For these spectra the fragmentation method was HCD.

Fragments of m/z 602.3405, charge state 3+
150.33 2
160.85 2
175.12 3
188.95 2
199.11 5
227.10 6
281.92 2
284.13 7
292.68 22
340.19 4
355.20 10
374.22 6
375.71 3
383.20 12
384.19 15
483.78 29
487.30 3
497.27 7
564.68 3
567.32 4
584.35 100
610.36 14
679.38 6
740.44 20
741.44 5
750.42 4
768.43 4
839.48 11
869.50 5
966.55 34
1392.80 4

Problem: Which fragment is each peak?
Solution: y1 175.12; y3 374.22; y4 487.30; y5 584.35; y5++ 292.68; y7 740.44; y8 869.50; y9 966.55; y9++ 483.78; b4 384.19; b5 497.27; b6 610.36; b8 768.43; b9 839.48; y5-NH3 567.32; b7-H2O 679.38; b8-H2O 750.42; internal PE-CO 199.11; internal PE 227.10; internal PEG 284.13; internal PEGV 383.20

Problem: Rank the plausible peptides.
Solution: PSAQLLSAAPEGVPLAQR (prob. 99%)

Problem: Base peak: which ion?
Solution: Ion y5 is the peak at m/z 584.35: the last 5 residues (PLAQR), charge 1+.

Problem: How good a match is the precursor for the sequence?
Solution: Calculated m/z: 602.3354; error: +8.5 ppm.

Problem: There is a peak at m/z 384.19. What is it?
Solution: At m/z 384.19: b4, corresponding to the first 4 residues (PSAQ), charge 1+.